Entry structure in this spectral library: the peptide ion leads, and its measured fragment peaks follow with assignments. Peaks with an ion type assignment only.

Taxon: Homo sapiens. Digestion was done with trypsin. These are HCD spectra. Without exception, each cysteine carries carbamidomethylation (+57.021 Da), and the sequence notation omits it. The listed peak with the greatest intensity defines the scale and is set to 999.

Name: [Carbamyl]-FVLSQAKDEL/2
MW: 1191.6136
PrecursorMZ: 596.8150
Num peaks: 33
120.081 484 immonium F
132.102 135 y1
163.086 519 a1
173.128 36 int(LS-CO)
185.164 72 int(VL-CO)
191.081 999 b1
200.139 112 int(AK)
201.123 89 int(LS)
213.159 51 int(VL)
216.098 73 int(SQ)
217.081 29 int(DE-CO)
243.133 81 y2-H2O
245.076 65 int(DE)
262.154 69 a2
287.134 83 int(SQA)
290.149 686 b2
311.171 39 int(LSQ-H2O)
329.180 42 int(LSQ)
400.220 59 int(LSQA)
403.234 121 b3
490.264 38 b4
504.266 147 y4
575.303 192 y5
685.351 42 y6-H2O
689.361 31 b6
703.363 55 y6
772.384 136 y7-H2O
790.393 307 y7
885.470 41 y8-H2O
903.478 199 y8
932.478 45 b8
1002.547 48 y9
1061.528 57 b9
Conf.: 90%

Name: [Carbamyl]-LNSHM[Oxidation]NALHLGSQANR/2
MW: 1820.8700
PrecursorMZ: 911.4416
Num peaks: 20
129.102 184 a1
175.119 317 y1
360.197 91 y3
495.232 109 b4
587.266 208 b10-NH3++
632.309 360 y6
700.860 117 y13-CH4SO++
732.861 115 y13++
745.396 277 y7
801.401 115 y15-CH4SO++
833.408 185 y15++
879.443 999 parent-CH4SO++
882.451 383 y8
902.434 133 parent-H2O++
902.931 349 parent-NH3++
995.539 161 y9
1066.581 98 y10
1173.525 567 b10-NH3
1180.614 134 y11
1263.657 117 y12-CH4SO
Conf.: 85%

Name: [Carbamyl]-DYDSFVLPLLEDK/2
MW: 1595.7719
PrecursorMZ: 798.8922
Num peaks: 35
120.081 488 immonium F
129.102 183 y1-H2O
130.086 114 y1-NH3
136.076 999 immonium Y
147.112 206 y1
159.040 99 b1
183.149 115 int(LP-CO)
199.181 122 int(LL-CO)
203.066 99 int(DS)
211.144 157 int(LP)
215.139 80 int(LE-CO)
227.175 117 int(LL)
235.107 81 int(SF)
243.135 87 int(LE)
251.102 190 int(YD-CO)
262.139 127 y2
279.097 355 int(YD)
322.104 161 b2
324.227 116 int(LPL)
348.118 311 int(YDS-H2O)
366.129 96 int(YDS)
373.171 119 y3-H2O
391.183 118 y3
437.130 157 b3
453.271 102 int(PLLE)
504.267 180 y4
506.151 481 b4-H2O
524.162 180 b4
568.301 124 int(PLLED)
653.220 306 b5-H2O
714.402 900 y6
827.487 537 y7
926.556 381 y8
1073.626 163 y9
1160.665 207 y10
Conf.: 90%

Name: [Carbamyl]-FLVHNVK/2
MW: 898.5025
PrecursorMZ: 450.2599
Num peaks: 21
120.081 999 immonium F
129.102 428 y1-H2O
130.086 249 y1-NH3
147.113 362 y1
163.086 621 a1
185.164 404 int(LV-CO)
191.081 585 b1
213.159 92 int(LV)
237.134 112 int(VH)
252.109 181 int(HN)
298.679 85 y5++
304.165 180 b2
350.219 55 int(LVH)
351.177 225 int(VHN)
355.220 105 y6++
360.224 256 y3
441.746 57 parent-NH3++
464.261 67 int(LVHN)
497.282 514 y4
596.350 590 y5
709.434 239 y6
Conf.: 90%